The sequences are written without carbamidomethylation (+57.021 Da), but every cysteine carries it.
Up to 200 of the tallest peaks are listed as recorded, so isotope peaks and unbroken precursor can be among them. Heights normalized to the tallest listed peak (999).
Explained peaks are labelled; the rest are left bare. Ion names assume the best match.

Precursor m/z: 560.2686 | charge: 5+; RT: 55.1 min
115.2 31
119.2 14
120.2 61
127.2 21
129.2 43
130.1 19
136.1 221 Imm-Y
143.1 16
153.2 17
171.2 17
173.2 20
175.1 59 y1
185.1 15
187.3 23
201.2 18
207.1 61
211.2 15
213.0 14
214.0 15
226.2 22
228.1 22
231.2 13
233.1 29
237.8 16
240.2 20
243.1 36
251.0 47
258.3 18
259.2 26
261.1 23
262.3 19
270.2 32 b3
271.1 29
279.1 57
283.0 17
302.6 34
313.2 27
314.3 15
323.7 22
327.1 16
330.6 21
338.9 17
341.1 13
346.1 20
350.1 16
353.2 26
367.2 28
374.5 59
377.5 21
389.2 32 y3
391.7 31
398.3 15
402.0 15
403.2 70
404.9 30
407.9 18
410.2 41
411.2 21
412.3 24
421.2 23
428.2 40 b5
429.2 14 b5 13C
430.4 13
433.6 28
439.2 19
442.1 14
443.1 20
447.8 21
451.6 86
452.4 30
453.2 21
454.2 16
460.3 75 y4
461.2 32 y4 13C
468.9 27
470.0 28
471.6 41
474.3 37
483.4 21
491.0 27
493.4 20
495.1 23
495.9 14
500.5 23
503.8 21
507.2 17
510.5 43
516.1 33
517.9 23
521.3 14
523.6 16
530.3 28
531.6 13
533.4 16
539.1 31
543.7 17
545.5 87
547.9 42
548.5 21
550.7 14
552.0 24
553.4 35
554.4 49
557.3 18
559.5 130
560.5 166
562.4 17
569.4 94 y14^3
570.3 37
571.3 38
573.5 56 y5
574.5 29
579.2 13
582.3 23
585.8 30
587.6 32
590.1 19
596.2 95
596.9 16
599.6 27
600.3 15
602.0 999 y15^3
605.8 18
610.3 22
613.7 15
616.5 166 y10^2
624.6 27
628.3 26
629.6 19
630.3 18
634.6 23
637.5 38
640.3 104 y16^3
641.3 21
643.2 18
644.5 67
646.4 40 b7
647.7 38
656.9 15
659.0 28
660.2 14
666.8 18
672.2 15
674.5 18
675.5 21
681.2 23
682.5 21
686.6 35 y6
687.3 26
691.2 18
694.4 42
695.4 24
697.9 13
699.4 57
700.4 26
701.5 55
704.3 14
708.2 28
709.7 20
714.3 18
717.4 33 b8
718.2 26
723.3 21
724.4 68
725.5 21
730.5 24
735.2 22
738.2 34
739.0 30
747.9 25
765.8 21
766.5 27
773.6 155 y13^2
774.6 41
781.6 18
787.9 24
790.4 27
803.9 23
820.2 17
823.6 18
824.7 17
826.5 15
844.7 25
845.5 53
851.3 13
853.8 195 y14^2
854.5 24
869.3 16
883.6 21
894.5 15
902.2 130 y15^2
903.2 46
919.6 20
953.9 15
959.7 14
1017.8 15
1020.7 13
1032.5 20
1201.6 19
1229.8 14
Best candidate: GPDGTFAAYDPCANEHRDHILALTR
Match probability: 99%
Competing matches: none in contention
Mass error: +1.0 ppm | Matched intensity: 34% | Backbone bonds with an ion: 14 of 24 | Protein match: N5-carboxyaminoimidazole ribonucleotide synthase (purK, A0AAX3WKE8) | Taxon: Methylorubrum extorquens | Residues the ladder does not order: G1-D3, G4-T5, F6-A7, A13-E15, H16-H19, L23-T24

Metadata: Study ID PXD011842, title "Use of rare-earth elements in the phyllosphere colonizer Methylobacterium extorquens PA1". The sample analysed here came from Methylorubrum extorquens PA1. Recorded for this sample: strain: PA1; material: bacterial cells. Digestion: trypsin. Fragmentation by HCD; spectra measured on Orbitrap Fusion. The fragment scans are low resolution (about ±0.5 m/z).